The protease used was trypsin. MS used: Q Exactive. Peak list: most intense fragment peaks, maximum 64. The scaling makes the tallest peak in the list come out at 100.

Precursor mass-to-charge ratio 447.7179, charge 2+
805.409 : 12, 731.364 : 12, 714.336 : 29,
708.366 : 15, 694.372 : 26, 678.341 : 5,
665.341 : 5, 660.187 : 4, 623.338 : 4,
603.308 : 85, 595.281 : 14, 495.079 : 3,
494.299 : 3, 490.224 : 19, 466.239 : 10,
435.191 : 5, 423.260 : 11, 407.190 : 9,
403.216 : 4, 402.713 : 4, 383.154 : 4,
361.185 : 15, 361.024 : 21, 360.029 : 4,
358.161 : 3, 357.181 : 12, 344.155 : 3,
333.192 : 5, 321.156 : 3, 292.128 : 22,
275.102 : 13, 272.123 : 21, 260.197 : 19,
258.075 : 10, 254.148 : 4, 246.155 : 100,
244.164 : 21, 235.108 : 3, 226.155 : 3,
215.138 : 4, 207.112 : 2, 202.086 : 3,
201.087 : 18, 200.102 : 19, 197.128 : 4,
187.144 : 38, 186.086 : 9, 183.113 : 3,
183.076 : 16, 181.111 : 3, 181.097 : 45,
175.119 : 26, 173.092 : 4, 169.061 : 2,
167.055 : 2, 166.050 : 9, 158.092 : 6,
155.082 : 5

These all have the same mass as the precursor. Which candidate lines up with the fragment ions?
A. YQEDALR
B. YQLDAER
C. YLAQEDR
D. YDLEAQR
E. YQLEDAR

YQLEDAR, choice E. Matched b and y ions stand at 4 for A, 5 for B, 2 for C, 2 for D and 7 for E.

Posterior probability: 0.99
Marked peaks: 175.119 [y1], 246.155 [y2], 361.185 [y3], 490.224 [y4], 603.308 [y5], 731.364 [y6], 292.128 [b2], 158.092 [y1-NH3], 344.155 [y3-NH3], 714.336 [y6-NH3], 357.181 [y6-H2O++], 275.102 [b2-NH3], 358.161 [int LED]
Probably co-isolated: AQAEAYLK, 2+, precursor 447.24. Ions: 200.102 [b2], 260.197 [y2], 423.260 [y3], 494.299 [y4], 623.338 [y5], 694.372 [y6]